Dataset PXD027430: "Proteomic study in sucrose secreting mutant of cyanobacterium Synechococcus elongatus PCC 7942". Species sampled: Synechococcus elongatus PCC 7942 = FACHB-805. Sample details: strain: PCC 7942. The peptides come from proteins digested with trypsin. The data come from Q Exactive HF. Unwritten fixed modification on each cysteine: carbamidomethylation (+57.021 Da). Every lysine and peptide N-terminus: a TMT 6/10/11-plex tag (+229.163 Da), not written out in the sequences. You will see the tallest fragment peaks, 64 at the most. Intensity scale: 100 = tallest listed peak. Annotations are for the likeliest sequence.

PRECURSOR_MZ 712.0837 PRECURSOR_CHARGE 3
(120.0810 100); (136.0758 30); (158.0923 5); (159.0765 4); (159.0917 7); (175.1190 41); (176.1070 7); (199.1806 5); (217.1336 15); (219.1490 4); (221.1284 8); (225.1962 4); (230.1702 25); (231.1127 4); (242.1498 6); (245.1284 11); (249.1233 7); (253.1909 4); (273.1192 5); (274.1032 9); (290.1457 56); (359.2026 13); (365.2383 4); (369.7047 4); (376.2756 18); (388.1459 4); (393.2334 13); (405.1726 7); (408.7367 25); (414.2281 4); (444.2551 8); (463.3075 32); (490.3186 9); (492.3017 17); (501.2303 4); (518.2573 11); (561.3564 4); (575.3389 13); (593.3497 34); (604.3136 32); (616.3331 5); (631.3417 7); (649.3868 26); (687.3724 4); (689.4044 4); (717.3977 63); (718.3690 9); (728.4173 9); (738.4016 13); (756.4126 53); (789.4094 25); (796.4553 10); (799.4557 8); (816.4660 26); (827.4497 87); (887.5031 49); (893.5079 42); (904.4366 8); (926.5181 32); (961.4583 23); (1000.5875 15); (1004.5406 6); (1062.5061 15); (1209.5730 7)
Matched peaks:
y1 +K: 376.2756
y2 +S: 463.3075
y3 +W: 649.3868
y4 +F: 796.4553
y5 +P: 893.5079
b4: 604.3136
b5 +L: 717.3977
b6 +V: 816.4660
b7 +A: 887.5031
b8 +L: 1000.5875
y6-NH3: 1004.5406
a5: 689.4044
imm F: 120.0810
imm W: 159.0917
tag ion: 230.1702
Peptide: SASELVALLQPFWSK, probability 99%
Modified residues: only the fixed ones
Elemental formula: C95[13C]8H162N20[15N]2O26
Monoisotopic mass: 2133.2240 Da
Error: +2.5 ppm
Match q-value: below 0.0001
Source protein: Glutamate--tRNA ligase (gltX, Q8L1E5)
Residues: 328-342
Protein's organism: Synechococcus elongatus
Precursor neutral mass: 2133.229 Da
Residues the ladder does not order: S1-E4, L9-Q10
Further peaks fit a co-eluting peptide: YVTYAVFTGDASILDDR, 3+, precursor 712.37. Ions: y1 175.1190, y2 290.1457, y3 405.1726, b2 492.3017, y4 518.2573, b3 593.3497, y5 631.3417, y6 718.3690, b4 756.4126, y7 789.4094, b5 827.4497, y8 904.4366, b6 926.5181, y9 961.4583, y10 1062.5061, y11 1209.5730